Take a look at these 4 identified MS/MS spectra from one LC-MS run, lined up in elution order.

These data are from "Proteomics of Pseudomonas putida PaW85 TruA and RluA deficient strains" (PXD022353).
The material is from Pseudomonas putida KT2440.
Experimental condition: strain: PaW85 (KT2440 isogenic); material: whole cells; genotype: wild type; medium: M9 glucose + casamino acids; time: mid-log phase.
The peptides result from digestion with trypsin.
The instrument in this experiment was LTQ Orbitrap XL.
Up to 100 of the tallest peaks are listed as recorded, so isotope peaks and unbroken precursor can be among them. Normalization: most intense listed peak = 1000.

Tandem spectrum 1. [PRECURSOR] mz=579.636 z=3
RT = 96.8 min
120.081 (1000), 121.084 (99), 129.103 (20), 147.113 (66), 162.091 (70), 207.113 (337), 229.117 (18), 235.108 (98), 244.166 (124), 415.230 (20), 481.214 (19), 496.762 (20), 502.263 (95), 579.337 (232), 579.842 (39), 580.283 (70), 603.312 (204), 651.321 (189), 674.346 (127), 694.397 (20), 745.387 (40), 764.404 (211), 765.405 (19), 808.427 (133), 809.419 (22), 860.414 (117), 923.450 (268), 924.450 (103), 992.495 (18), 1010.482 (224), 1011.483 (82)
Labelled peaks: b7 (764.40); y6 (603.31); b6 (651.32); y7 (674.35); y2 (244.17); y9 (860.41); y5 (502.26); y1 (147.11); y8 (745.39); y4 (415.23); y1-H2O (129.10); b9^2 (496.76); b7 M+1 (765.41); b4 (481.21)
Peptide: NTHQVALLDAATSGNPK, probability 99%
Formula: C73H121N23O26 | Theoretical neutral mass: 1735.8853 Da | Bond coverage: 11 of 16 | Residues the ladder does not order: N1-Q4, V5-A6, G14-N15

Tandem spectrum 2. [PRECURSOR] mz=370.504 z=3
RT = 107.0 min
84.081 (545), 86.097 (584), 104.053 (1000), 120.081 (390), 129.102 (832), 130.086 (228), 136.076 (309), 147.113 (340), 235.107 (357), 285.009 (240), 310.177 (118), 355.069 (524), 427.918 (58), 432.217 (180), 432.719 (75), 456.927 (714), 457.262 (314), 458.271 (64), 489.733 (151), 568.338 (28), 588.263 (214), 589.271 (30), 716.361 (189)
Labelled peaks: Imm-M (104.05); y1-H2O (129.10); Imm-K-NH3 (84.08); Imm-F (120.08); y1 (147.11); Imm-Y (136.08); y1-NH3 (130.09); y4 (588.26); y5 (716.36); y6^2 (432.22); y7^2 (489.73); y2 (310.18); y6^2 M+1 (432.72); y4 M+1 (589.27)
Peptide: MDFKDYYK, probability 99%
Formula: C52H72N10O15S | Theoretical neutral mass: 1108.4899 Da | Bond coverage: 6 of 7 | Residues the ladder does not order: D5-Y6

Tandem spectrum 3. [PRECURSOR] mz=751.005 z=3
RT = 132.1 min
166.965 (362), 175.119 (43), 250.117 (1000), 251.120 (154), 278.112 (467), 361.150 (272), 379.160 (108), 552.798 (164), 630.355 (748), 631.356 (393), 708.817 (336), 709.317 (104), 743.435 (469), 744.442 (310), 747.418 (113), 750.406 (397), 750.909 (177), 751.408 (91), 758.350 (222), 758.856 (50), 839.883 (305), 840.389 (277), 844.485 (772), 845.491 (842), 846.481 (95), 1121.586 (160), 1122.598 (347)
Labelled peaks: y13^2 (708.82); y15^2 (839.88); y15^2 M+1 (840.39); y14^2 (758.35); y7 (747.42); y13^2 M+1 (709.32); y14^2 M+1 (758.86); y1 (175.12)
Peptide: GNQC[+57.0215]IYVC[+57.0215]ADDAHGSAIMLR, probability 90%
Formula: C92H147N29O31S3 | Theoretical neutral mass: 2249.9980 Da | Bond coverage: 5 of 19 | Residues the ladder does not order: G1-I5, C8-H13, G14-L19

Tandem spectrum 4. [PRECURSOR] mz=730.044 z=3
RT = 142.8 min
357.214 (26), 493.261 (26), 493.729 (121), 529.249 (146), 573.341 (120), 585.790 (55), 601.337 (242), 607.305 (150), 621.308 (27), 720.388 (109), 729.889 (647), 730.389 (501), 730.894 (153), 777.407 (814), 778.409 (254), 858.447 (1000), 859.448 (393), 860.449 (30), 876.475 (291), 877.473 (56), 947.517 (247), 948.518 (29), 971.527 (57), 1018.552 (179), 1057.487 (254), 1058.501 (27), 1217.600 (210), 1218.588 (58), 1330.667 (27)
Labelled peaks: y8 (777.41); y9 (876.48); y8 M+1 (778.41); b12 (1057.49); y10 (947.52); y11 (1018.55); y6 (607.31); y7 (720.39); y9 M+1 (877.47); y10 M+1 (948.52); y5 (493.26)
Peptide: LDNGSGVTGQGALAAVGLNSGTTK, probability 90%
Formula: C90H154N28O35 | Theoretical neutral mass: 2187.1131 Da | Bond coverage: 8 of 23 | Residues the ladder does not order: L1-A12, S20-K24